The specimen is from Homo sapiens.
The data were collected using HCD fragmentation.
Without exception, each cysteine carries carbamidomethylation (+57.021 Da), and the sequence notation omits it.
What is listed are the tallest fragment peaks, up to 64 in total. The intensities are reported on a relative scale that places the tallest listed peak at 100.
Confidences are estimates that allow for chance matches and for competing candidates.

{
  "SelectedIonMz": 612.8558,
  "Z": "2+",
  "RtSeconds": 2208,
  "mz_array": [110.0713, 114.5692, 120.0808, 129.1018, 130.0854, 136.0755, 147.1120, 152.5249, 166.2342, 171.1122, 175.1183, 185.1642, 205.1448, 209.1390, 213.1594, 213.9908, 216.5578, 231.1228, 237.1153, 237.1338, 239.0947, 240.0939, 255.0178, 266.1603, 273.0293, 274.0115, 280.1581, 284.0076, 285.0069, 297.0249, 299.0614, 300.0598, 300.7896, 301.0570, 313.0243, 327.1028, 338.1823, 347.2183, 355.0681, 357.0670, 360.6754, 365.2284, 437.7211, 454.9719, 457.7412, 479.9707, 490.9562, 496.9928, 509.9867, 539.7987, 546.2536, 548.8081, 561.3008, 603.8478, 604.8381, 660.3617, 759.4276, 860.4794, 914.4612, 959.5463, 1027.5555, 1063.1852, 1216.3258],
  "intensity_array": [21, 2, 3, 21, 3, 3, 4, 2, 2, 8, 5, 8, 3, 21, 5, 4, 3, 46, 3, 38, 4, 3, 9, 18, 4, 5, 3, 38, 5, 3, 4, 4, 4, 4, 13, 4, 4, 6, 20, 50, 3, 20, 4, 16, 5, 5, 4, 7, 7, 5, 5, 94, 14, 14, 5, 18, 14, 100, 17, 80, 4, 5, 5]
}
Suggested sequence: KHVTVVGELSR
Chance of being right: 99%
Mods: none
Formula: C53H93N17O16
Share of listed intensity explained: 55%
Bond coverage: 7 of 10
Organism: Homo sapiens
Ion assignments: 110.0713 -> H immonium; 175.1183 -> y1; 209.1390 -> int. HV-CO; 237.1338 -> int. HV; 266.1603 -> b2; 338.1823 -> int. HVT; 347.2183 -> b3-H2O; 365.2284 -> b3; 539.7987 -> y10-H2O^2; 548.8081 -> y10^2; 561.3008 -> y5; 603.8478 -> precursor-H2O^2; 660.3617 -> y6; 759.4276 -> y7; 860.4794 -> y8; 959.5463 -> y9